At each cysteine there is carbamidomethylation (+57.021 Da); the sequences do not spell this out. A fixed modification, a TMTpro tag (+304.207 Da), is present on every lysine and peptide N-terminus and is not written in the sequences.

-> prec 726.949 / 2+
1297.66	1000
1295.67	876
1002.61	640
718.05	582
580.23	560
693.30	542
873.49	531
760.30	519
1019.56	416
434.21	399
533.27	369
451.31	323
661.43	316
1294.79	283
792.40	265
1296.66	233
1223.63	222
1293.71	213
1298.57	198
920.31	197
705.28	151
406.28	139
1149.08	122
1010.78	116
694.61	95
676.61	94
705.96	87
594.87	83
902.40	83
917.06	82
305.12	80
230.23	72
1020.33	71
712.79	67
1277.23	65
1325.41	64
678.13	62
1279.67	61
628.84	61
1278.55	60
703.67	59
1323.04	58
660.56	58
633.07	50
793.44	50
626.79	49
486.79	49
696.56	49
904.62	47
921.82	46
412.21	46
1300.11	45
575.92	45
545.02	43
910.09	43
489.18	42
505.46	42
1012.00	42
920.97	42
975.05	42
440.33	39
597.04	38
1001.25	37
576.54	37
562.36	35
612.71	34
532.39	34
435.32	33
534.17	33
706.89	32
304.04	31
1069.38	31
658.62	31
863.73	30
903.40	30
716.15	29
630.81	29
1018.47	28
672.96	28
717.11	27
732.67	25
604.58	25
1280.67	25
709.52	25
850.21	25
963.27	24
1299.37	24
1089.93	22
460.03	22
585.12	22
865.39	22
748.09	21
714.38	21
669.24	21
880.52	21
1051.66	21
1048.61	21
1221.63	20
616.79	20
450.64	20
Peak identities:
y1: 451.31
y2: 580.23
y3: 693.30
y4: 792.40
y5: 920.31
y6: 1019.56
b1: 434.21
b2: 533.27
b3: 661.43
b4: 760.30
b5: 873.49
b6: 1002.61
y2-18: 562.36
y5-18: 902.40
a1: 406.28
precursor-18^2: 718.05
b1 iso1: 435.32
b2 iso1: 534.17
y4 iso1: 793.44
Peptide: EVQVIEK, probability 0.98
Share of listed intensity explained: 48%; Bond coverage: 6 of 6; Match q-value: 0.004; Order not shown by the fragments: none

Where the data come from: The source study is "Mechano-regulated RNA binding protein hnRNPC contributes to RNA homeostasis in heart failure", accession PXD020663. Organism: Homo sapiens. Peptides were generated by digestion with trypsin. Run on Orbitrap Fusion Lumos, fragmented with CID. Fragment m/z values are accurate only to about 0.5.